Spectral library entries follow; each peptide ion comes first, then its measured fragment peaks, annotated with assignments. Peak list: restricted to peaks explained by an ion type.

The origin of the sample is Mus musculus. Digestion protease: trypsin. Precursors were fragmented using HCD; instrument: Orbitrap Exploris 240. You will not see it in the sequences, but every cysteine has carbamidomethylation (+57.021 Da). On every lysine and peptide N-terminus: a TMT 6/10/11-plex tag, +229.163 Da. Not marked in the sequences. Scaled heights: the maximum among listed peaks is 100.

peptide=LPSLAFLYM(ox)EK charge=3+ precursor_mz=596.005
120.079|93[Imm-F] 136.074|28[Imm-Y] 185.089|10[internal-PS] 201.120|6[internal-SL] 230.166|35[intact tag] 315.254|9[a1]
343.252|20[b1] 376.270|43[y1] 505.314|41[y2] 527.331|16[b3] 588.349|42[y3-CH4SO] 612.420|13[a4]
630.336|16[y8 2+] 640.414|39[b4] 652.345|25[y3] 683.454|8[a5] 711.448|100[b5] 751.407|32[y4-CH4SO]
858.514|37[b6] 971.593|11[b7]
P(correct): 99%

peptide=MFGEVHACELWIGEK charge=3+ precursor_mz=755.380
110.070|100[Imm-H] 120.079|10[Imm-F] 159.089|10[Imm-W] 230.166|48[intact tag] 376.270|30[y1] 465.731|47[b6 2+]
501.250|26[b7 2+] 562.330|57[y3] 581.263|21[b8 2+] 645.783|44[b9 2+] 666.339|10[a4] 675.413|32[y4]
694.331|68[b4] 765.404|9[a5] 793.397|74[b5] 861.490|29[y5] 930.454|6[b6] 1334.665|7[y9]
P(correct): 99%

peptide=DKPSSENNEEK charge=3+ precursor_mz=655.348
230.166|100[intact tag] 317.197|9[a1] 345.192|39[b1] 351.726|12[b2 2+] 376.270|31[y1] 443.768|10[b4 2+]
505.311|34[y2] 551.802|22[b6 2+] 608.823|16[b7 2+] 616.341|10[y3-H2O] 634.351|19[y3] 649.347|16[precursor-H2O 3+]
649.673|34[precursor-NH3 3+] 665.843|23[b8 2+] 702.444|10[b2] 730.364|12[b9 2+] 748.392|16[y4] 810.423|21[y10 2+]
862.431|14[y5] 1262.587|28[y9]
P(correct): 99%

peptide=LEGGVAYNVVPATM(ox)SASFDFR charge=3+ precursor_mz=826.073
120.079|4[Imm-F] 136.074|57[Imm-Y] 141.100|7[internal-PA-CO] 169.095|9[internal-PA] 175.116|9[y1] 186.121|4[internal-NV-CO]
207.109|6[internal-AY-CO] 214.115|3[internal-NV] 230.166|7[intact tag] 235.104|4[internal-AY] 252.130|2[internal-PAT-H2O] 270.140|5[internal-PAT]
278.109|17[internal-YN] 305.156|3[y2-NH3] 322.182|48[y2] 343.249|4[b1] 349.145|4[internal-AYN] 437.207|2[y3]
472.289|7[b2] 529.310|4[b3] 584.272|2[y4] 586.330|22[b4] 623.272|2[y11 2+] 623.773|2[y11 2+ 13C]
657.403|14[a5] 671.304|6[y5] 685.396|58[b5] 728.439|3[a6] 742.339|7[y6] 756.432|100[b6]
829.369|12[y7] 891.497|6[a7] 912.402|5[y8-CH4SO] 919.492|32[b7] 976.401|2[y8] 1005.539|7[a8]
1013.450|6[y9-CH4SO] 1033.534|54[b8] 1077.448|2[y9] 1084.485|5[y10-CH4SO] 1104.607|3[a9] 1132.599|11[b9]
1148.483|2[y10] 1181.537|61[y11-CH4SO] 1245.535|12[y11] 1280.603|4[y12-CH4SO]
P(correct): 99%

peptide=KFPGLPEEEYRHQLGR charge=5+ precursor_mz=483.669
110.070|20[Imm-H] 112.085|4[Imm-R-NH3] 120.079|5[Imm-F] 136.074|11[Imm-Y] 158.090|4[y1-NH3] 175.116|8[y1]
199.105|9[internal-PE-CO] 227.099|6[internal-PE] 230.166|18[intact tag] 232.137|3[y2] 294.213|6[b1 2+] 305.669|4[y5 2+]
345.220|4[y3] 367.746|34[b2 2+] 375.208|3[y6-NH3 2+] 416.271|4[b3 2+] 444.782|100[b4 2+] 465.249|19[y7 2+]
471.893|5[y11 3+] 473.277|6[y4] 501.324|33[b5 2+] 529.771|11[y8 2+] 585.285|4[y9-H2O 2+] 585.782|10[y9-NH3 2+]
587.418|3[b1] 594.289|22[y9 2+] 610.330|10[y5] 614.373|5[b7 2+] 649.806|9[y10-H2O 2+] 650.305|11[y10-H2O 2+ 13C]
658.810|37[y10 2+] 698.825|5[y11-NH3 2+] 707.335|27[y11 2+] 888.556|3[b4]
P(correct): 90%

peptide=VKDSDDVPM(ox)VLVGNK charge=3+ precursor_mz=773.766
230.166|23[intact tag] 245.092|21[internal-PM(ox)] 344.158|11[internal-VPM(ox)] 376.270|8[y1] 401.259|12[b3 2+] 457.240|4[internal-PM(ox)VL]
490.311|8[y2] 502.287|17[b5 2+] 547.331|50[y3] 550.795|4[b6-H2O 2+] 559.799|100[b6 2+] 600.330|2[b7-H2O 2+]
609.333|27[b7 2+] 646.398|44[y4] 657.858|20[b8 2+] 686.485|2[b2] 731.374|21[b9 2+] 759.480|23[y5]
780.907|4[b10 2+] 801.510|5[b3] 858.546|13[y6] 941.582|6[y7-CH4SO] 1003.567|6[b5] 1038.633|15[y8-CH4SO]
1118.590|46[b6] 1137.702|4[y9-CH4SO] 1189.661|6[a7] 1217.656|17[b7]
P(correct): 99%